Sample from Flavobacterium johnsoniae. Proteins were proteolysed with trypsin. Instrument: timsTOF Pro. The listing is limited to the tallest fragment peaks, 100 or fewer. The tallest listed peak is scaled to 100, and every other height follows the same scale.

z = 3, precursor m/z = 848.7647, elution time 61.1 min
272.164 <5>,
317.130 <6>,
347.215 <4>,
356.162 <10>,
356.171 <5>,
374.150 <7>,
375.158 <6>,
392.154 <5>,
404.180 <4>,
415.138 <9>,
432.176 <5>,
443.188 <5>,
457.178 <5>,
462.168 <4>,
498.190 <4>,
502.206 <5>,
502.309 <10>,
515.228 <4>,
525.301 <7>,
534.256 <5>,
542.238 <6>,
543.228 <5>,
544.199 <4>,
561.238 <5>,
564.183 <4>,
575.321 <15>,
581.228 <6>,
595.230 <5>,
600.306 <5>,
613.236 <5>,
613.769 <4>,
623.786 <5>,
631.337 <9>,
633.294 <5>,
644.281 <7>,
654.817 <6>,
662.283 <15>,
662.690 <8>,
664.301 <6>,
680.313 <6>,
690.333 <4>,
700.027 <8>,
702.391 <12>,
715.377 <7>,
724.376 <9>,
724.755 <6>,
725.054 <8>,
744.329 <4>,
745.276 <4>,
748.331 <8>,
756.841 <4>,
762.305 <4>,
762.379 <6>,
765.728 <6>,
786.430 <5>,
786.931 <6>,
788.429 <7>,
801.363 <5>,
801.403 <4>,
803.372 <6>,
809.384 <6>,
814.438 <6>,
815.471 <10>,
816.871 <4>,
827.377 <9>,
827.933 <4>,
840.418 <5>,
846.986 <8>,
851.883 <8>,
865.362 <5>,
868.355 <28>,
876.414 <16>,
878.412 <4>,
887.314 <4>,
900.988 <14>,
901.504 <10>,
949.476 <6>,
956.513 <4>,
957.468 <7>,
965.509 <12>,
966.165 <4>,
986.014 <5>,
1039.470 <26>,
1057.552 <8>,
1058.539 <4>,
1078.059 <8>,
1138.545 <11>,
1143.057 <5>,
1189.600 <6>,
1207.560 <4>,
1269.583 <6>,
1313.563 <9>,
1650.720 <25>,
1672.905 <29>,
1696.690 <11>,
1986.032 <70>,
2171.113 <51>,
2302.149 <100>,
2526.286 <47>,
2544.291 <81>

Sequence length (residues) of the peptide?
It has 22 residues.

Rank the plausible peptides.
EIMGQGQQTYTHLELLAEAQKR (0.99)

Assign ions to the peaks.
internal MGQ (317.13) | b(3)-H2O (356.16) | internal MGQG (374.15) | y(4) (502.31) | y(6) (702.39) | y(19) 3+ (724.38) | b(7) (744.33) | y(13) 2+ (786.43) | y(13) 2+ isotope (786.93) | y(7) (815.47) | y(15) 2+ (900.99) | b(17) 2+ (957.47) | y(18) 2+ (1057.55) | y(20)-NH3 2+ (1143.06) | y(14) (1672.91) | y(17) (1986.03) | y(19) (2171.11) | y(20) (2302.15) | precursor (2544.29)